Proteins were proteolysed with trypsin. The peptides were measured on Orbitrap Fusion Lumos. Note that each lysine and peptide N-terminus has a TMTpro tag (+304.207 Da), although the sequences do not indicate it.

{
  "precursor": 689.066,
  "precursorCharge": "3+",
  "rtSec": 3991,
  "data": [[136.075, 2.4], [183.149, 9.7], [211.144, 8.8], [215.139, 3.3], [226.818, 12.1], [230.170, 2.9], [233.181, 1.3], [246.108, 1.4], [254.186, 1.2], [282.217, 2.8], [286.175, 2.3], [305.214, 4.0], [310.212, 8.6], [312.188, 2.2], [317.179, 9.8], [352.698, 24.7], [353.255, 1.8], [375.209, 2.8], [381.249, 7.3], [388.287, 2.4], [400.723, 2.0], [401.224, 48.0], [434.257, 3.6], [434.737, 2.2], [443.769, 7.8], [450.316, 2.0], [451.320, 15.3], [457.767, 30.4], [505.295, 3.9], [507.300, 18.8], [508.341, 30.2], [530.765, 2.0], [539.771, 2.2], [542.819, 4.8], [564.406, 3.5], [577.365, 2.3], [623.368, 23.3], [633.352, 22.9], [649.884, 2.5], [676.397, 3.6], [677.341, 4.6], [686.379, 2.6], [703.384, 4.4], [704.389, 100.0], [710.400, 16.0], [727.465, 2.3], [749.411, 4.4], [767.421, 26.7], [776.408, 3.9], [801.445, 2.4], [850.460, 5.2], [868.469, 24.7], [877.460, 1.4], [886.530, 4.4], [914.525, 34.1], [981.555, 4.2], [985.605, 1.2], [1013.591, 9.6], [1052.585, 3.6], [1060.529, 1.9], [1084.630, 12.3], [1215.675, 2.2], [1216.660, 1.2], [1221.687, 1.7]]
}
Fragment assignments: b4 at 704.389; b6 at 914.525; y2 at 508.341; y5 at 767.421; y6 at 868.469; y3 at 623.368; b3 at 633.352; y4 at 710.400; y1 at 451.320; b8 at 1084.630; internal PI-CO at 183.149; b7 at 1013.591; internal PI at 211.144; internal PIV at 310.212; internal APIV at 381.249; y6-H2O at 850.460; y5-H2O at 749.411; a6 at 886.530; y7 at 981.555; intact tag at 305.214; b2 at 505.295; a4 at 676.397; y8 at 1052.585; b1 at 434.257; internal IT at 215.139; y5-H2O 2+ at 375.209; b4-H2O at 686.379; b5 at 801.445; internal AIT at 286.175; y3 2+ at 312.188; y6 2+ at 434.737; internal TGS at 246.108; a7 at 985.605
Possible sequences:
1. EAQAPIVAITGSN[Deamidated]GK - 99%
Modified residues: deamidation on N13; Molecular formula: C78[13C]14H155N19[15N]4O29; Calculated mass: 2064.1712 Da; Bond coverage: 14 of 14; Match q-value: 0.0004; Stretches of unproven order: none